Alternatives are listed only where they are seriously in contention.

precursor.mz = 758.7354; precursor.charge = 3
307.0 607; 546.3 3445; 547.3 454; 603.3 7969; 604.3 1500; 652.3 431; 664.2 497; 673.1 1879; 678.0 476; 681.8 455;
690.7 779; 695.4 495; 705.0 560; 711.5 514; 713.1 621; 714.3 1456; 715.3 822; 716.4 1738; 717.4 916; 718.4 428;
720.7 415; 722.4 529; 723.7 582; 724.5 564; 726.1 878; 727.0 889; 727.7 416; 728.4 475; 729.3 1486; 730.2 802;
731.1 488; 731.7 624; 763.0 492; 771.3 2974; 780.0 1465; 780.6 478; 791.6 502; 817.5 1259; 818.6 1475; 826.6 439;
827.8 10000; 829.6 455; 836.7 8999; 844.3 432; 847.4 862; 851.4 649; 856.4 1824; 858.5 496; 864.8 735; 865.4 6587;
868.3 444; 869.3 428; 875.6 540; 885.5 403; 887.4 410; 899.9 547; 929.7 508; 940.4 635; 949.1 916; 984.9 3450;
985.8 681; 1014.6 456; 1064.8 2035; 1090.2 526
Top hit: DLFGTGRLINAADLTLGPAAC[Carbamidomethyl]K
Confidence in the match: good, 90%
Formula: C99H164N28O31S
Calculated monoisotopic mass: 2273.1838 Da
Precursor error: +0.2 ppm
Matched intensity: 66%
Bond coverage: 8 of 21
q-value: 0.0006
Protein: Zona pellucida sperm-binding protein 3 (ZP3, P79762)
Protein positions: 70-91
Observed mass: 2273.184 Da
Fragment assignments: 827.8 [b16-18(2+)], 836.7 [b16(2+)], 603.3 [y6], 865.4 [b17(2+)], 984.9 [b20(2+)], 546.3 [y5], 1064.8 [b21(2+)], 673.1 [b13(2+)], 856.4 [b17-18(2+) or b17-17(2+)], 716.4 [y7], 604.3 [y6 isotope], 729.3 [b7-18 or b14(2+)], 780.0 [b15(2+)], 817.5 [y8], 949.1 [b19(2+)], 717.4 [y7 isotope], 307.0 [y2], 547.3 [y5 isotope]

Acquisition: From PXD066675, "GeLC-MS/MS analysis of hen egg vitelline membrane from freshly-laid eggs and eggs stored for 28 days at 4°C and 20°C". Sample source (organism): Gallus gallus. Enzyme used for proteolysis: trypsin. The spectra were recorded on LTQ Orbitrap Velos. Fragment m/z values are accurate only to about 0.5.